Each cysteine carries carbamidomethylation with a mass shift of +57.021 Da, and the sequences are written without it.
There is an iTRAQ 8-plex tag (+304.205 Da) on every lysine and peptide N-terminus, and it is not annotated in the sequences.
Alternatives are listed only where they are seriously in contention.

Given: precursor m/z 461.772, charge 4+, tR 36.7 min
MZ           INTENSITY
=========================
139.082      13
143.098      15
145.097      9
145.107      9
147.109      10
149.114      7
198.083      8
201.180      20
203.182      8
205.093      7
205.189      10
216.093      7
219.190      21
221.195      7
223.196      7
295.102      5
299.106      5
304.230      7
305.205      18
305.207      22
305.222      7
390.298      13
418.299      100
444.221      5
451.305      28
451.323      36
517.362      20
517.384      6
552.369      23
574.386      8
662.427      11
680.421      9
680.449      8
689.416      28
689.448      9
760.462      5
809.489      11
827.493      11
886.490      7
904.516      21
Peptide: LVGDASGLFGATK (prob. 99%)
Calculated monoisotopic mass: 1843.0665 Da; Cleavages seen: 10 of 12; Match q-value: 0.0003
Marked peaks:
a1 390.298
b1 418.299
y1 451.323
b2 517.362
y2 552.369
b3 574.386
y4 680.421
b4 689.416
b5 760.462
y5-H2O 809.489
y5 827.493
b7-H2O 886.490
b7 904.516

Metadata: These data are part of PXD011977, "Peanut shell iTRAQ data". Taxon: Arachis hypogaea. Proteomic identification and quantitation of peanut shells under different treatment conditions. Samples were iTRAQ-labelled, pooled into two multiplexed sets, and each set was separated into high-pH reversed-phase fractions analysed by LC-MS/MS. Peptides were generated by digestion with trypsin. Run on TripleTOF 5600.